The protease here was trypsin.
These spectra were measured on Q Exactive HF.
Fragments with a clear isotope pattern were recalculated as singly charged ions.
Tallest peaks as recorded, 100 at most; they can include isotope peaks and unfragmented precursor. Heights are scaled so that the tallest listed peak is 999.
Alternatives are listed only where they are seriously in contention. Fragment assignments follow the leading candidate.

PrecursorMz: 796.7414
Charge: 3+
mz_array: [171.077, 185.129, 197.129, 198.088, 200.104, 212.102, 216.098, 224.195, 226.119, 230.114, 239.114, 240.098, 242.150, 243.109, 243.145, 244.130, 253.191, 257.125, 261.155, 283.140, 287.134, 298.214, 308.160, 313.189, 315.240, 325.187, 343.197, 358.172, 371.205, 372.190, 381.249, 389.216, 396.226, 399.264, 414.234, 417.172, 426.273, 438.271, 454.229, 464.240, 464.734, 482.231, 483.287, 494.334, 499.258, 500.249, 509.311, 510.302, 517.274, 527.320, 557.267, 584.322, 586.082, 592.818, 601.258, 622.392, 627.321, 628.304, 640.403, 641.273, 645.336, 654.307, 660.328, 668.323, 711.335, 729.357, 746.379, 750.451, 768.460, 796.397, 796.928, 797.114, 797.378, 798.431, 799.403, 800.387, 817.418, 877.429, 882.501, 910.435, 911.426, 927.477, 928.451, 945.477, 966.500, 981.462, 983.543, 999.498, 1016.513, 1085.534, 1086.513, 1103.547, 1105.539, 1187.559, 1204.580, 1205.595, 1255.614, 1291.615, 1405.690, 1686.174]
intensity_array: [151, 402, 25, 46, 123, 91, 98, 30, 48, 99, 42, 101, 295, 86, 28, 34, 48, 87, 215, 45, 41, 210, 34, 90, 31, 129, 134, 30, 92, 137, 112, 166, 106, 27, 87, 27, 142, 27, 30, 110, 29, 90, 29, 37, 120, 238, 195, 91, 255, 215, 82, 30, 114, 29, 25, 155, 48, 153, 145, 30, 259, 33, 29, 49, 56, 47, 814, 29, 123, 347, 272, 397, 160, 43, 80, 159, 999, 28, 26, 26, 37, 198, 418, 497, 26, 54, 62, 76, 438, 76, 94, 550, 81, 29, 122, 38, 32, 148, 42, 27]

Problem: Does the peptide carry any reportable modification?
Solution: No reportable modification.

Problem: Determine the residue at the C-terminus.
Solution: K = lysine.

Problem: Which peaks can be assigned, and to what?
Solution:
mz,ion
261.155,y2 +NK
389.216,y3 +Q
517.274,y4 +Q
645.336,y5 +Q
746.379,y6 +T
817.418,y7 +A
945.477,y8 +Q
1016.513,y9 +A
1103.547,y10 +S
1204.580,y11 +T
1291.615,y12 +S
185.129,b2 +IA
298.214,b3 +I
426.273,b4 +Q
527.320,b5 +T
640.403,b6 +L
768.460,b7 +Q
882.501,b8 +N
983.543,b9 +T
243.145,y2-H2O
244.130,y2-NH3
371.205,y3-H2O
372.190,y3-NH3
500.249,y4-NH3
628.304,y5-NH3
729.357,y6-NH3
799.403,y7-H2O
800.387,y7-NH3
927.477,y8-H2O
928.451,y8-NH3
464.240,y8-H2O++
464.734,y8-NH3++
999.498,y9-NH3
1085.534,y10-H2O
1086.513,y10-NH3
1187.559,y11-NH3
509.311,b5-H2O
622.392,b6-H2O
750.451,b7-H2O
198.088,internal-NT-H2O
200.104,internal-AQ
212.102,internal-QT-H2O
216.098,internal-NT
230.114,internal-QT
242.150,internal-IQ
243.109,internal-QN
257.125,internal-QQ
287.134,internal-SAQ
313.189,internal-AIQ
325.187,internal-IQT-H2O
343.197,internal-IQT
358.172,internal-TQQ
414.234,internal-AIQT
417.172,internal-NTNS

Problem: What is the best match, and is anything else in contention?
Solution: IAIQTLQNTNSTSAQATQQQNK
Estimated probability: 0.99

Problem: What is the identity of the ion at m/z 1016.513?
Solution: For m/z 1016.513, the assignment is y9: the last 9 residues (AQATQQQNK), charge 1+.

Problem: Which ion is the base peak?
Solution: m/z: 817.418 | Ion: y7 | Description: the last 7 residues (ATQQQNK), charge 1+

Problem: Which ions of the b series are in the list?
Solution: b2, b3, b4, b5, b6, b7, b8 and b9.

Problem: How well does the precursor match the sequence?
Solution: Calculated m/z 796.7420 implies an error of -0.7 ppm.